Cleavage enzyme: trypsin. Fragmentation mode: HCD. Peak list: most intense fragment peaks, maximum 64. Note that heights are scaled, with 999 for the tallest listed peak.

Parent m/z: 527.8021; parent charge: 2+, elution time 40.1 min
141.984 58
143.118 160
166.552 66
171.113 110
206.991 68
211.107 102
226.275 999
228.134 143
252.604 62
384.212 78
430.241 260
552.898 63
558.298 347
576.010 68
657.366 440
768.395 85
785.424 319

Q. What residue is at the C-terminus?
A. Arginine, i.e. R.

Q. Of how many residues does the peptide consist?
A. Its length is 10 residues.

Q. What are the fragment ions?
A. 430.24 = y4, 558.30 = y5, 657.37 = y6, 785.42 = y7, 171.11 = b2, 768.40 = y7-NH3, 384.21 = y7-H2O++, 143.12 = a2, 228.13 = VQ internal

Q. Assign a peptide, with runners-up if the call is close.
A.
* GLVQVQPSAR [99%]

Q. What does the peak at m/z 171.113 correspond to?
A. The signal at m/z 171.113 corresponds to b2, namely the first 2 residues (GL), charge 1+.